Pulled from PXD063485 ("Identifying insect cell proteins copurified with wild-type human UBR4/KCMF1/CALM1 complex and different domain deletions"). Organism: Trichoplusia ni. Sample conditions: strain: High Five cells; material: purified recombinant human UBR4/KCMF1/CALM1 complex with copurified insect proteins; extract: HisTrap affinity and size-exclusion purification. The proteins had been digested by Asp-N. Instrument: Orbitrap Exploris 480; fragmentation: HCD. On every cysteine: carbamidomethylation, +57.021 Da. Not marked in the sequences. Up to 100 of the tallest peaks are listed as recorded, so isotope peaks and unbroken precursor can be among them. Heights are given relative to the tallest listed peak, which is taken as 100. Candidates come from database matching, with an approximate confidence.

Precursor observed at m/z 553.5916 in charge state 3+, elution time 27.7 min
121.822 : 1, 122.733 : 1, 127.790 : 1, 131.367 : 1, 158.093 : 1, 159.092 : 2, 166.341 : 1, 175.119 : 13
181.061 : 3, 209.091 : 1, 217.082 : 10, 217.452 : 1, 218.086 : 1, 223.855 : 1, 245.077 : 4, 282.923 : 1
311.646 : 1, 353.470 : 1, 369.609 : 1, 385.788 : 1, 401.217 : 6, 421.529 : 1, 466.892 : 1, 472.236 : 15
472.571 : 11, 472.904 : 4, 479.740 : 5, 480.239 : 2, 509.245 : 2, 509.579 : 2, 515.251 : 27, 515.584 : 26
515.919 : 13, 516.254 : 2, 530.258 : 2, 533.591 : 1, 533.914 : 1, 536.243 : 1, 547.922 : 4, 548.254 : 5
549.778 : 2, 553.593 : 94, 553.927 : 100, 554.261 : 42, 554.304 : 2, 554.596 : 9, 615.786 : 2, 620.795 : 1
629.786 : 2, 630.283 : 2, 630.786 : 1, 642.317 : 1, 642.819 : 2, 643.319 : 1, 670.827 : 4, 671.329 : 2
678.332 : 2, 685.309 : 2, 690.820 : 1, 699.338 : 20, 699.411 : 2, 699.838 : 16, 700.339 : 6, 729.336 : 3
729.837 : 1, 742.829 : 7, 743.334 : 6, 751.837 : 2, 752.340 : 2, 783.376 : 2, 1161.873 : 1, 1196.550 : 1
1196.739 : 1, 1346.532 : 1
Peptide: DEGGWRSANREPER (0.90)
Monoisotopic mass: 1657.7557 Da; Precursor error: -1.6 ppm; Protein match: Eukaryotic translation initiation factor 3 subunit A (LOC113502878, A0A7E5WI27); Location: 1007-1020; Organism: Trichoplusia ni; Observed mass: 1657.753 Da
Assigned peaks:
158.093,y1-17
159.092,immonium W
175.119,y1
217.082,a2
218.086,a2 iso1
245.077,b2
401.217,y3
472.236,y12^3
472.571,y12^3 iso1
472.904,y12^3 iso2
479.740,y8^2
480.239,y8^2 iso1
515.251,y13^3
515.584,y13^3 iso1
515.919,y13^3 iso2
516.254,y13^3 iso3
530.258,y4
547.922,prec-17^3
548.254,prec-17^3 iso1
553.593,prec^3
553.927,prec^3 iso1
554.261,prec^3 iso2
554.596,prec^3 iso3
629.786,b11^2
630.283,b11^2 iso1
630.786,b11^2 iso2
642.317,y10-17^2
670.827,y11-17^2
671.329,y11-17^2 iso1
699.338,y12-17^2
699.838,y12-17^2 iso1
700.339,y12-17^2 iso2
742.829,b13^2
743.334,b13^2 iso1
783.376,y6-17